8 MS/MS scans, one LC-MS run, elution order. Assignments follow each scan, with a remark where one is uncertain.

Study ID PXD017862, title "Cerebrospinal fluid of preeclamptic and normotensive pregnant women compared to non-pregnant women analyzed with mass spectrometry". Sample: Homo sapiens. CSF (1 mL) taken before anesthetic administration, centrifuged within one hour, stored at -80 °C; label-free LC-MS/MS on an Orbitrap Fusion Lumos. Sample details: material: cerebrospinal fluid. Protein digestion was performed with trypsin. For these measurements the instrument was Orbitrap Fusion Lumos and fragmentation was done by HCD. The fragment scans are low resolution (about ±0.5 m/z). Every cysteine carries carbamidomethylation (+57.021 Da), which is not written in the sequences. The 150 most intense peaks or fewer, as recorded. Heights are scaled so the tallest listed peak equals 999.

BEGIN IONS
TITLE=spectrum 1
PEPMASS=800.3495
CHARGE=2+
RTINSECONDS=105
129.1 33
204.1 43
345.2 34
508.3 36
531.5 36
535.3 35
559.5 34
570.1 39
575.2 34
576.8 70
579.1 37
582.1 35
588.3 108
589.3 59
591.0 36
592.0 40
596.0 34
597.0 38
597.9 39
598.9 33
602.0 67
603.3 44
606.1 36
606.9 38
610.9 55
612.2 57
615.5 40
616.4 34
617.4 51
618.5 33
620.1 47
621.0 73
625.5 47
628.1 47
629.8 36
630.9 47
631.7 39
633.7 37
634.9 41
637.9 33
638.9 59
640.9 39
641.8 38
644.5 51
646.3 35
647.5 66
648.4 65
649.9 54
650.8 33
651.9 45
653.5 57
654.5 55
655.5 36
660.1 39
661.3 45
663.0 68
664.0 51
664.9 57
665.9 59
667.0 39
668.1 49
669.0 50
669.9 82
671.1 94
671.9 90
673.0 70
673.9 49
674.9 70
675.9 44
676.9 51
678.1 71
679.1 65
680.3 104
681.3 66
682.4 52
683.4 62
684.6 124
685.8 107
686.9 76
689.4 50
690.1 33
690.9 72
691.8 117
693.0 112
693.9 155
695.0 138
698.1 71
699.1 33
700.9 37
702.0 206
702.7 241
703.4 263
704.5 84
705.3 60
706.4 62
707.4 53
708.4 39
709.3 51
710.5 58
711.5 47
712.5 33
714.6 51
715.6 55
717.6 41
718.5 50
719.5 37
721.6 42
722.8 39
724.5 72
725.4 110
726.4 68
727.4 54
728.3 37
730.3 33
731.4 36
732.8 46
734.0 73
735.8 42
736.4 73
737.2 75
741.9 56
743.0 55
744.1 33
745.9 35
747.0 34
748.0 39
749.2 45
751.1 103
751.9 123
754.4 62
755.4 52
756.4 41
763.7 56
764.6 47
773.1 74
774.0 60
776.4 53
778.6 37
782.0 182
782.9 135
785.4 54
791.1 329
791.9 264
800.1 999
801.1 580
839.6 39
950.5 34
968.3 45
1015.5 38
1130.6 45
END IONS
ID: EETGSQENHPQESK
How sure: firm
Bonds covered: 3 of 13
Fragment assignments:
- 588.3: y5
- 725.4: y6
- 726.4: y6+i
- 791.1: p-18^2
- 968.3: y8

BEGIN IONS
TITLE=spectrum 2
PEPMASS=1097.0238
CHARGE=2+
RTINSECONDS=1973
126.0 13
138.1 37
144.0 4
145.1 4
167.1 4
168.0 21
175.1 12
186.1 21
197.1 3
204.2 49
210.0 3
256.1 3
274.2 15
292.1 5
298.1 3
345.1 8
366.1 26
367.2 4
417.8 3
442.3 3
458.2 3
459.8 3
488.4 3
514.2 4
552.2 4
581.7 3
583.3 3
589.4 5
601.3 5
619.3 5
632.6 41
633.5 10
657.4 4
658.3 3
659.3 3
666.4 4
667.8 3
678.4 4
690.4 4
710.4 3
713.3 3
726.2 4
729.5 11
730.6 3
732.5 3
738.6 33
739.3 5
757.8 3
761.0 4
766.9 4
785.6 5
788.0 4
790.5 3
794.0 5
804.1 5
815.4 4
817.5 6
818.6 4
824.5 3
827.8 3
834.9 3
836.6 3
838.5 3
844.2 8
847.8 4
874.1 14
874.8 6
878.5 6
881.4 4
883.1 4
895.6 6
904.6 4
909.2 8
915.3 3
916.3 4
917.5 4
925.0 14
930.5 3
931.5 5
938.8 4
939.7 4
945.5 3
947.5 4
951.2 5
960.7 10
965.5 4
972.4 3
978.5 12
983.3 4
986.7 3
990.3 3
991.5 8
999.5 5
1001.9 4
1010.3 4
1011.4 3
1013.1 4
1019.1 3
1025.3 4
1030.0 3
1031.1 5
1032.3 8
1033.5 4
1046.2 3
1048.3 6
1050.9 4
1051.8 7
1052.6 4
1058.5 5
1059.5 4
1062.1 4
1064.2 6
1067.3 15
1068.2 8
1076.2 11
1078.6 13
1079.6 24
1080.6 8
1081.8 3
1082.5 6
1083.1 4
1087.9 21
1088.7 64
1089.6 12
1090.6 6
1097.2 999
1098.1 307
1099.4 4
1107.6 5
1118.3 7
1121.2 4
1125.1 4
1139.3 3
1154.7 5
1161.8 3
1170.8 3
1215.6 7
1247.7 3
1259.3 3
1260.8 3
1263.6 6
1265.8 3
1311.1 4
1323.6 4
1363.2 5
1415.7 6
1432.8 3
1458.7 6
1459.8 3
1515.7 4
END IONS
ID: IVSSAMEPDREYHFGQ[+0.9840]AVR
How sure: good
Bonds covered: 10 of 18
Fragment assignments:
- 175.1: y1
- 274.2: y2
- 345.1: y3
- 458.2: b5
- 589.4: b6
- 632.6: y10^2
- 678.4: y6
- 729.5: y12-18^2
- 738.6: y12^2
- 925.0: b16^2
- 930.5: b9
- 978.5: y8
- 1087.9: p-18^2
- 1107.6: y9
- 1215.6: b11
- 1263.6: y10
- 1458.7: y12-17
- 1459.8: y12-17+i
- 1515.7: b13

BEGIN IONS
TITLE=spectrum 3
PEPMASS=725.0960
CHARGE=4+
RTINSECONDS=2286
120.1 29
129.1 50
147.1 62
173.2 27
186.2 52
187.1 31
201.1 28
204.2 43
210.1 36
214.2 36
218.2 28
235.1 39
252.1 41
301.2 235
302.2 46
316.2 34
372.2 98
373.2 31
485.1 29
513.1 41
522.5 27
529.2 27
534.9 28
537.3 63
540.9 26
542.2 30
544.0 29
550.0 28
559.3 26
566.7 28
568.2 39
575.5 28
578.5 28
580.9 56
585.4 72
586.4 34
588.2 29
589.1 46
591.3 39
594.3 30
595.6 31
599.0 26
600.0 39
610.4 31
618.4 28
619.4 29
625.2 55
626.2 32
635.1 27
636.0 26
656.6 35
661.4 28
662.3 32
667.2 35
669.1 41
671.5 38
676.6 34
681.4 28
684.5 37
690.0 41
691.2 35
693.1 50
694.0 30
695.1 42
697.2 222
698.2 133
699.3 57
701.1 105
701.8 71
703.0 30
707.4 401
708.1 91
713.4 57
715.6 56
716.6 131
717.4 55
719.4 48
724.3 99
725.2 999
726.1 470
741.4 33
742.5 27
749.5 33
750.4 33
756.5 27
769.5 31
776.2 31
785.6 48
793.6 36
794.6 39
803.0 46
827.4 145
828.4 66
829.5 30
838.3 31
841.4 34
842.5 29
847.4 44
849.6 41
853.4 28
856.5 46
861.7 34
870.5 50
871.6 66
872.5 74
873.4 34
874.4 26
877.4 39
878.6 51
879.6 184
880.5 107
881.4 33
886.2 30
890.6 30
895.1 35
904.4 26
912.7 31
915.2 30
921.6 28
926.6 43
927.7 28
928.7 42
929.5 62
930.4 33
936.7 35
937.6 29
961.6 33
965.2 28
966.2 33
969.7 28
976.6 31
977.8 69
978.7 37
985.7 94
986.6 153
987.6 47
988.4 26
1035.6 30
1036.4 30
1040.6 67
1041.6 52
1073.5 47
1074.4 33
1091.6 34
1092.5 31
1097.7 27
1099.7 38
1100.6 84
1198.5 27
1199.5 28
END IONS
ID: NHKEEMSQ[+0.9840]LTGQ[+0.9840]NSGDVNVEINVAPGK
How sure: tentative
Other contenders: NHKEEMSQ[+0.9840]LTGQN[+0.9840]SGDVNVEINVAPGK [speculative]; NHKEEMSQLTGQ[+0.9840]N[+0.9840]SGDVNVEINVAPGK [speculative]; NHKEEMSQ[+0.9840]LTGQNSGDVN[+0.9840]VEINVAPGK [speculative]
Same sequence; the site is what is uncertain.
Fragment assignments for the first candidate:
- 129.1: y1-18
- 147.1: y1
- 186.2: y2-18
- 204.2: y2
- 235.1: b2-17
- 252.1: b2
- 301.2: y3
- 372.2: y4
- 373.2: y4+i
- 585.4: y6
- 586.4: y6+i
- 656.6: y13^2
- 681.4: y7-17
- 769.5: b6
- 827.4: y8
- 838.3: b7-18
- 879.6: b16^2
- 926.6: y9
- 927.7: y9+i
- 929.5: b17^2
- 986.6: b18^2
- 1040.6: y10
- 1041.6: y10+i
- 1100.6: b20^2
- 1199.5: b10

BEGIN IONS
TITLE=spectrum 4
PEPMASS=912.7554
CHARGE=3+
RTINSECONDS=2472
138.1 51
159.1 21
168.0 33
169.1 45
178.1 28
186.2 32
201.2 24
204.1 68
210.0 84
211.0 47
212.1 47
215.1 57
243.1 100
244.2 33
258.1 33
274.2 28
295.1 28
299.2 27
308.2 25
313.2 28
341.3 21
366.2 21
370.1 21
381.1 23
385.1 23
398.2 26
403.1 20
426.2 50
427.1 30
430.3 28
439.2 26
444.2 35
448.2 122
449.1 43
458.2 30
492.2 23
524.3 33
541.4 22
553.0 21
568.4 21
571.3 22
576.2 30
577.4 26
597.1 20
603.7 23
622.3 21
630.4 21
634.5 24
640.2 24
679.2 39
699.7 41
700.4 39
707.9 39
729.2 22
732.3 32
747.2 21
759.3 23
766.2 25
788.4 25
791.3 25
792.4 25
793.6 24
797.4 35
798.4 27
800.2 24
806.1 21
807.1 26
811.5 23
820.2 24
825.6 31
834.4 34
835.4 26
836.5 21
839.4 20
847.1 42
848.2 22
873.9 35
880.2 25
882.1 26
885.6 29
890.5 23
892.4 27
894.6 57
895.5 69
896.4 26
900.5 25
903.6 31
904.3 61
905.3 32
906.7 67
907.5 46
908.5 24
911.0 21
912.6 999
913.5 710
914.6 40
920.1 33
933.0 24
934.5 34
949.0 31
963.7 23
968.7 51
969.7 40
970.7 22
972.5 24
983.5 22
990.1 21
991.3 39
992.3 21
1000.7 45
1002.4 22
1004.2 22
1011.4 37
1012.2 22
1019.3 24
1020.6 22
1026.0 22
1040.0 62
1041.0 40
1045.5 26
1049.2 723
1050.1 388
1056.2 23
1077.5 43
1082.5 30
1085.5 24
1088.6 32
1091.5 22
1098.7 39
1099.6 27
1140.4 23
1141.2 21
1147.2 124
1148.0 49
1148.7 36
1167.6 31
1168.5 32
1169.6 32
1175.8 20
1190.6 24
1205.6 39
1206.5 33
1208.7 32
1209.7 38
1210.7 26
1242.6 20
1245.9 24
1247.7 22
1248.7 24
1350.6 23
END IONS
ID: IESNPVPGGTYSALCIKDEEKPCGD
How sure: firm
Bonds covered: 8 of 24
Fragment assignments:
- 243.1: b2
- 444.2: b4
- 448.2: y4
- 449.1: y4+i
- 576.2: y5
- 906.7: p-18^3
- 1040.0: y19-18^2
- 1049.2: y19^2
- 1077.5: y9
- 1147.2: y21^2
- 1190.6: y10
- 1350.6: y11

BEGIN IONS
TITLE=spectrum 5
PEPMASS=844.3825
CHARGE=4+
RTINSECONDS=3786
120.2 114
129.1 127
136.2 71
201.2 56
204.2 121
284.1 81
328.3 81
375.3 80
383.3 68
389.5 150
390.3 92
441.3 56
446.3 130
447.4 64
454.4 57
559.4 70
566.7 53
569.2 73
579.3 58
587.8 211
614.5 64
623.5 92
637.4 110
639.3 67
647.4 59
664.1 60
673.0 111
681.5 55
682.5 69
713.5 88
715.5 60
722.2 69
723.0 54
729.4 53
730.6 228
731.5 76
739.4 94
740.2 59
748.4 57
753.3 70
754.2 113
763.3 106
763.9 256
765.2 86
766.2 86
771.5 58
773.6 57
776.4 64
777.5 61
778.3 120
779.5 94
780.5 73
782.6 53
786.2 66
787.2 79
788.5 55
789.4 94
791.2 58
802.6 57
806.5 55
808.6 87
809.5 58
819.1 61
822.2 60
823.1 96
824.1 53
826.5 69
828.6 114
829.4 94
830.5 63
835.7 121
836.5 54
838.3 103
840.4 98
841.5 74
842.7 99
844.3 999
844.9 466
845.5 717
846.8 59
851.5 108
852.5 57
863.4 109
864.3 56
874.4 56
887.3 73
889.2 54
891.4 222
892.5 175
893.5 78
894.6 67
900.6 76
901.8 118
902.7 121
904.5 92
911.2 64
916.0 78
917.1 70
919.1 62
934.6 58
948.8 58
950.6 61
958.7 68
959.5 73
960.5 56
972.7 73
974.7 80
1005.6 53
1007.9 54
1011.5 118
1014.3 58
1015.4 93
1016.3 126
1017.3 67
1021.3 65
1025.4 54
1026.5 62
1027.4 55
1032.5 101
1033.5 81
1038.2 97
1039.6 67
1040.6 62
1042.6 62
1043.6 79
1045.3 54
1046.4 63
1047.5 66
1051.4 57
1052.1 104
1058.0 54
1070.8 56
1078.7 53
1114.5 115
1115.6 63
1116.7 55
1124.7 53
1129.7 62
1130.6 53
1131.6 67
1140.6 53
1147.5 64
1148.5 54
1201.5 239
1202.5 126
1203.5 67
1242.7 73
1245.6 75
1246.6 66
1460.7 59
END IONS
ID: DHNCHNLPEGVADLTQ[+0.9840]IDVNVQDHFWDGK
How sure: fair
Other contenders: DHNCHNLPEGVADLTQIDVN[+0.9840]VQDHFWDGK [speculative]; DHNCHNLPEGVADLTQIDVNVQ[+0.9840]DHFWDGK [speculative]
Same sequence; the site is what is uncertain.
Fragment assignments for the first candidate:
- 120.2: immonium F
- 129.1: y1-18
- 204.2: y2
- 446.3: b7^2
- 559.4: b9^2
- 587.8: b10^2
- 637.4: b11^2
- 673.0: b12^2 or y11^2
- 730.6: b13^2 or y12^2
- 778.3: b6
- 789.4: y6
- 851.5: y14^2
- 874.4: b7-17
- 891.4: b7
- 901.8: b16^2 or y15^2
- 904.5: y7
- 1016.3: y17^2 or b18^2
- 1032.5: y8
- 1033.5: y8+i
- 1129.7: y20^2
- 1131.6: y9
- 1242.7: y22^2
- 1245.6: y10
- 1246.6: y10+i

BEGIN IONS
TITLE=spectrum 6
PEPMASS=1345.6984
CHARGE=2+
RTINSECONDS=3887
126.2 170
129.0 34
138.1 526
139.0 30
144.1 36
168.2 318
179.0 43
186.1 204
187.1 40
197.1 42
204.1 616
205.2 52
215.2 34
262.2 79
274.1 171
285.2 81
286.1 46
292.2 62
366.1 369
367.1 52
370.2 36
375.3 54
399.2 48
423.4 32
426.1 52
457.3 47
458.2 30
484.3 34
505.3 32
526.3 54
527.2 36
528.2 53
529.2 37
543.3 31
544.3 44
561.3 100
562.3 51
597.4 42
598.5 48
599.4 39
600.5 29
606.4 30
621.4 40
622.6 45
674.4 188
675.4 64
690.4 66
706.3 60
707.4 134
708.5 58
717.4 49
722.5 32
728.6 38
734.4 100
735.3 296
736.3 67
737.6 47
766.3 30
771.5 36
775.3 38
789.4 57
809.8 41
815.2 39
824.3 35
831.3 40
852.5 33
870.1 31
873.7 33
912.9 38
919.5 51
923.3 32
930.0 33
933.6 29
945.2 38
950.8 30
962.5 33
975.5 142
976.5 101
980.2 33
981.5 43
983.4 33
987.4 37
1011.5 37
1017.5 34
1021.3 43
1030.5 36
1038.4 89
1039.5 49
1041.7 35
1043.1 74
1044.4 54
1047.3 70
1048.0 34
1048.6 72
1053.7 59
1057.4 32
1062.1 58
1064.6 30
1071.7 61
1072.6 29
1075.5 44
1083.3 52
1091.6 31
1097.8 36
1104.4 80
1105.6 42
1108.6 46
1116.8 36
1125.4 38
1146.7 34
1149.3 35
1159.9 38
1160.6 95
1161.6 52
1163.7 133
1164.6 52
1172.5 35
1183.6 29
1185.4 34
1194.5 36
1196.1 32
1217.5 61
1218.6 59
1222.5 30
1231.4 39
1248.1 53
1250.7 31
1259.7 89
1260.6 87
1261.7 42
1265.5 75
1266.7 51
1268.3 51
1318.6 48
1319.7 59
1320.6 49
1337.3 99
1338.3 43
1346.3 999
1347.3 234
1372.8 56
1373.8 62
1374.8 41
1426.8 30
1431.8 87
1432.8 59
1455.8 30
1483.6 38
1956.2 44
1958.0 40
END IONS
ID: GVQ[+0.9840]IQAHPSQLVLTLEGEDLGELDK
How sure: tentative
Other contenders: GVQIQAHPSQ[+0.9840]LVLTLEGEDLGELDK [speculative]; GVQIQ[+0.9840]AHPSQLVLTLEGEDLGELDK [speculative]
Same sequence; the site is what is uncertain.
Fragment assignments for the first candidate:
- 262.2: y2
- 286.1: b3
- 375.3: y3
- 399.2: b4
- 527.2: b5
- 543.3: y5-18
- 544.3: y5-17
- 561.3: y5
- 674.4: y6
- 675.4: y6+i
- 707.4: a7 or y13-18^2
- 717.4: b7-18
- 735.3: b7
- 736.3: b7+i
- 789.4: y7
- 919.5: b9
- 930.0: y17^2
- 975.5: y9
- 976.5: y9+i
- 1030.5: b10-17
- 1104.4: y10
- 1105.6: y10+i
- 1146.7: y21^2
- 1160.6: b11
- 1161.6: b11+i
- 1217.5: y11
- 1259.7: b12
- 1260.6: b12+i
- 1318.6: y12
- 1372.8: b13
- 1431.8: y13
- 1432.8: y13+i
- 1455.8: b14-18

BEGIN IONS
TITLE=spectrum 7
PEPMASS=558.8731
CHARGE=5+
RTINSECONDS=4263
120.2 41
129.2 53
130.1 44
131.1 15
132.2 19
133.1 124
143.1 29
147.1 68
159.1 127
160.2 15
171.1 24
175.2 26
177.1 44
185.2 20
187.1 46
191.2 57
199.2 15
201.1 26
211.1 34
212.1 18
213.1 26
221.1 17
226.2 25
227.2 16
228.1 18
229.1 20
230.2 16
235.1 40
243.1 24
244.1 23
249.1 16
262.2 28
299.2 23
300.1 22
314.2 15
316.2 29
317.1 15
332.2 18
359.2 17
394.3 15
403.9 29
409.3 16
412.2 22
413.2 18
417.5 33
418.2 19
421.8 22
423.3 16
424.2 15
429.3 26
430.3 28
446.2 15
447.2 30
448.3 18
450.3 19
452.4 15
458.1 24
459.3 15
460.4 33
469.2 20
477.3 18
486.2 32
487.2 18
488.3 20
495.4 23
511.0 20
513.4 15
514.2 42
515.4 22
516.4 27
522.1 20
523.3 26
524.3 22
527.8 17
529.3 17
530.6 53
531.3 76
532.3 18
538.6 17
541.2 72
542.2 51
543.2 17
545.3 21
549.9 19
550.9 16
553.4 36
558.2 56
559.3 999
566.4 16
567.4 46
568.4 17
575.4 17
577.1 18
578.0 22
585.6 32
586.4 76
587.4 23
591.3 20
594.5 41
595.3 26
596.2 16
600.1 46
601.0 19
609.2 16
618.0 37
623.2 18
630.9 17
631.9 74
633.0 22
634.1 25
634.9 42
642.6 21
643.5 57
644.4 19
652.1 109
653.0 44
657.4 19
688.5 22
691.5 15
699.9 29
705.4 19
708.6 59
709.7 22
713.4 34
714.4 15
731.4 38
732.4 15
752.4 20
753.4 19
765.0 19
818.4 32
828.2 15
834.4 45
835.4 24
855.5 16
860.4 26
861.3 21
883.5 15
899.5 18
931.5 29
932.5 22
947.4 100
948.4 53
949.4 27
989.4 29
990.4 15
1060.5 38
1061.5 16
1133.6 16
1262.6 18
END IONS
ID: SM[+15.9949]GGKEDLIWELLNQAQ[+0.9840]EHFGKDK
How sure: good
Bonds covered: 16 of 23
Fragment assignments:
- 120.2: immonium F
- 129.2: y1-18
- 147.1: y1
- 159.1: immonium W
- 235.1: b2
- 262.2: y2
- 447.2: y4
- 477.3: b5
- 567.4: b10^2
- 594.5: y5
- 631.9: b11^2
- 652.1: y11^2
- 688.5: b12^2
- 708.6: y12^2
- 731.4: y6
- 732.4: y6+i
- 765.0: y13^2
- 834.4: b8
- 835.4: b8+i
- 860.4: y7
- 947.4: b9
- 948.4: b9+i
- 989.4: y8
- 990.4: y8+i
- 1060.5: y9
- 1061.5: y9+i
- 1133.6: b10
- 1262.6: b11

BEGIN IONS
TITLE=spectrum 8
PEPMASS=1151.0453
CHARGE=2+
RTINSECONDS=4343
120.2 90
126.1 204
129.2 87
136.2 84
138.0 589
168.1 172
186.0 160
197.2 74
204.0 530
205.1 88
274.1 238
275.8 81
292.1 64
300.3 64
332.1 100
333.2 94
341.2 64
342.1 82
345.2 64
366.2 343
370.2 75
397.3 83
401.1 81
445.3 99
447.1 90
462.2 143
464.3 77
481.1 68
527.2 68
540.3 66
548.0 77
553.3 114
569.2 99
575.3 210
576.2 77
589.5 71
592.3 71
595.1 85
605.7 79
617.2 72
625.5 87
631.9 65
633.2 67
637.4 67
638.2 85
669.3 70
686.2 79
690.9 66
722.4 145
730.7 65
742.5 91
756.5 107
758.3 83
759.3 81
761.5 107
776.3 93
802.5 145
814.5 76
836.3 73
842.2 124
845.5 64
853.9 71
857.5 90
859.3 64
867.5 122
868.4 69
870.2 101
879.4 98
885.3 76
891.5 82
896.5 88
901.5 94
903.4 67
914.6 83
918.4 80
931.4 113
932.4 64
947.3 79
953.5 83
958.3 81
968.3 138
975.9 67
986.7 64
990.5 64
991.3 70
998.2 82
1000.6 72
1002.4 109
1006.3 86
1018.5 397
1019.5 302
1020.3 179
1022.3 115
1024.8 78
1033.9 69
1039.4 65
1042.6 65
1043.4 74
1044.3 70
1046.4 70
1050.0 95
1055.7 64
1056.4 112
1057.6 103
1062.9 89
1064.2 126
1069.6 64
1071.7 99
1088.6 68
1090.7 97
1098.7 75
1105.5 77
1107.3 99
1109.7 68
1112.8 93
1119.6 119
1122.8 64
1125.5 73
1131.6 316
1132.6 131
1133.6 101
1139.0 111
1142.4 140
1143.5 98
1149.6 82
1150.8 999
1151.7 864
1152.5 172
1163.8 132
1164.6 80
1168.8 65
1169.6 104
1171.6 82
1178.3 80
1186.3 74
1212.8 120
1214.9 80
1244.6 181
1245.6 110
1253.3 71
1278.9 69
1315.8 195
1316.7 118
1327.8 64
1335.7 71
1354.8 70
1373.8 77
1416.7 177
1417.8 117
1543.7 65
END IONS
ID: AGFSEDDYTALISQ[+0.9840]NILEGEK
How sure: good
Bonds covered: 11 of 20
Fragment assignments:
- 120.2: immonium F
- 333.2: y3
- 345.2: b4-18
- 462.2: y4
- 575.3: y5
- 576.2: y5+i
- 722.4: b7
- 802.5: y7
- 885.3: b8
- 931.4: y8
- 932.4: y8+i
- 968.3: b9-18
- 1018.5: y9
- 1019.5: y9+i
- 1039.4: b10-18
- 1131.6: y10
- 1132.6: y10+i
- 1244.6: y11
- 1245.6: y11+i
- 1315.8: y12
- 1316.7: y12+i
- 1416.7: y13
- 1417.8: y13+i